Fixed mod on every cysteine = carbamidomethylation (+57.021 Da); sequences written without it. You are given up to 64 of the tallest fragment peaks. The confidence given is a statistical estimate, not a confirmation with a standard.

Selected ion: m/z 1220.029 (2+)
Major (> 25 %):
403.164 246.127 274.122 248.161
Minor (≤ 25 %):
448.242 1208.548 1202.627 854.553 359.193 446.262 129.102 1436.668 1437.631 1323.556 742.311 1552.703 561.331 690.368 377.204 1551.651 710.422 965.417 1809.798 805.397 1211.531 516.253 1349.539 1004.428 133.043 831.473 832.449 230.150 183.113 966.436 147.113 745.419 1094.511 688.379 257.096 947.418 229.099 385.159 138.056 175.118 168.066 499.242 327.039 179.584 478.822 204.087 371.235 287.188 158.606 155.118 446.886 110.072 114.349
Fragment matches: y1 +K 147.113, y2 +T 248.161, y3 +E 377.204, y4 +A 448.242, y5 +L 561.331, y6 +E 690.368, y7 +D 805.397, y8 +C 965.417, y10 +DK 1208.548, y11 +D 1323.556, y12 +L 1436.668, y15 +EED 1809.798, b2 +CL 274.122, b3 +E 403.164, b4 +L 516.253, y1-H2O 129.102, y2-H2O 230.150, y3-H2O 359.193, y8-H2O 947.418, b3-H2O 385.159, b6-NH3 742.311, a1 133.043, a2 246.127, parent-NH3 2+ 1211.531
Peptide matches: {"CLELNEEDLDDKCDELAETK": 0.99}
Mods: only the fixed ones | Elemental formula: C98H159N25O43S2 | Explained intensity: 69% | Bonds covered: 15 of 19 | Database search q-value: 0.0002

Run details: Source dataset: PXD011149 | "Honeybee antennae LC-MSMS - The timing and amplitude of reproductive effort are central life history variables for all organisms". Sample species: Apis mellifera. The proteins underwent trypsin digestion. The experiment used Q Exactive as its mass spectrometer.